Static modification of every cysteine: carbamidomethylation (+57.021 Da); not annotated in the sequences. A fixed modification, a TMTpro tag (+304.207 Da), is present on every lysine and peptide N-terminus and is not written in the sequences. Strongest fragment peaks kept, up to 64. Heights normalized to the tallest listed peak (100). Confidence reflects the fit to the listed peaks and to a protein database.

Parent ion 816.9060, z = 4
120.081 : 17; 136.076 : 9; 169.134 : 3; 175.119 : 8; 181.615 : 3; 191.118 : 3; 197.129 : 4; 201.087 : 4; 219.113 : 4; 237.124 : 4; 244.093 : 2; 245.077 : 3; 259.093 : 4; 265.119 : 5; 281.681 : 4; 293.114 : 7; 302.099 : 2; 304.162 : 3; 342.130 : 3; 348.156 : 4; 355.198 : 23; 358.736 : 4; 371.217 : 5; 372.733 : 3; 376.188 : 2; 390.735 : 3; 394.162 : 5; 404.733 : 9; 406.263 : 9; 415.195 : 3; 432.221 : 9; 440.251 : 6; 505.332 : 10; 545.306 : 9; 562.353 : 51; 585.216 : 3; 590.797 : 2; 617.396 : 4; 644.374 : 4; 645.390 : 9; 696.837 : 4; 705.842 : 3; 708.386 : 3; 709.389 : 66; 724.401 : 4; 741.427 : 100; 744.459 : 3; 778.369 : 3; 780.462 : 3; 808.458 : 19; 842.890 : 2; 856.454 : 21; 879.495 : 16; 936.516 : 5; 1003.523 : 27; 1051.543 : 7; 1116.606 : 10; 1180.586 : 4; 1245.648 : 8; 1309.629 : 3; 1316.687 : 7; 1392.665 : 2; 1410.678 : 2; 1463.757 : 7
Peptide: TVGM[+15.9949]VAGDEETYEVFAELFDPVIQER
Conf.: near certain
Molecular formula: C139[13C]7H223N31[15N]2O49S
Monoisotopic mass: 3263.5869 Da
Precursor mass error: +2.5 ppm
Explained intensity: 86%
Taxon: Mus musculus
Fragment assignments:
y1 175.119
y2 304.162
y3 432.221
y4 545.306
y5 644.374
y6 741.427
y6^2 371.217
y7 856.454
y8 1003.523
y9 1116.606
y10 1245.648
y11 1316.687
y12 1463.757
b1 406.263
b2 505.332
b3 562.353
b4 709.389
b5 808.458
b6 879.495
b7 936.516
b8 1051.543
b9 1180.586
b10 1309.629
b11 1410.678
y3-17 415.195
y6-17 724.401
b4-64 645.390
b5-64 744.459
b11-18 1392.665
a5 780.462
int PV-28 169.134
int FA-28 191.118
int PV 197.129
int AE 201.087
int FA 219.113
int TY-28 237.124
int AGD 244.093
int DE 245.077
int EE 259.093
int TY 265.119
int YE 293.114
int GDE 302.099
int FAE 348.156
int EVF 376.188
int ETY 394.162
Imm-F 120.081
Imm-Y 136.076

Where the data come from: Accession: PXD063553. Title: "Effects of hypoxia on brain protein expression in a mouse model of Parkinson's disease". The sample is from Mus musculus. Conditions of this sample: strain: C57BL/6J; material: substantia nigra; extract: phosphopeptide enrichment (Fe-NTA); method: TMTpro multiplex, Orbitrap LC-MS/MS; mixed conditions: alpha-synuclein monomer or preformed fibril injection, normoxia (21% oxygen) or hypoxia (11% oxygen). The proteins had been digested by trypsin. Peptide fragmentation: HCD.